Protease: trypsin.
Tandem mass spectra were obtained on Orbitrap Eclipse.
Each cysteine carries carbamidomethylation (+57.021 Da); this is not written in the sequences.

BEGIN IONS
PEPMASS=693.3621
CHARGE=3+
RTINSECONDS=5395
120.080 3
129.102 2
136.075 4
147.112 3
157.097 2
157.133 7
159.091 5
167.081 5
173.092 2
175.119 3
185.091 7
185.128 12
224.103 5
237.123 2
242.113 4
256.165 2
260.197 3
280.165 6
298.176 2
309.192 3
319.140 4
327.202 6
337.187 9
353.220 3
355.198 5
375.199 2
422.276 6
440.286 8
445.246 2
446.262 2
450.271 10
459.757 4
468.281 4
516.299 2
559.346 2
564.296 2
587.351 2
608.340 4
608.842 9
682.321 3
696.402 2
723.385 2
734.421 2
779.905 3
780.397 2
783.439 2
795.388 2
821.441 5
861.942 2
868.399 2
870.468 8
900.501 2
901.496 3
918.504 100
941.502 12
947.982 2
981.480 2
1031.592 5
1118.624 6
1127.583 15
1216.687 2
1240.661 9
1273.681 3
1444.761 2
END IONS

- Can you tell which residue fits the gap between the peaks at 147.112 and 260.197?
  Peak-to-peak difference 113.085; matches leucine or isoleucine (L/I), residue mass 113.084.

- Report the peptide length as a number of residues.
  Peptide length = 19 residues.

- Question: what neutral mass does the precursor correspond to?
  By the relation M = (m/z − 1.00728) × 3, M is 2077.064 Da.

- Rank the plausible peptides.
  LAATYNGFLWASSHLGEIK
Conf.: confident

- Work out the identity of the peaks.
  147.11 is y1, 260.20 is y2, 446.26 is y4, 559.35 is y5, 696.40 is y6, 783.44 is y7, 870.47 is y8, 941.50 is y9, 1127.58 is y10, 564.30 is y10++, 1240.66 is y11, 1444.76 is y13, 779.91 is y14++, 185.13 is b2, 256.17 is b3, 129.10 is y1-H2O, 157.13 is a2, 319.14 is internal NGF, 120.08 is Imm-F, 136.08 is Imm-Y, 159.09 is Imm-W

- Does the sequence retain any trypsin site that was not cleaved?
  No.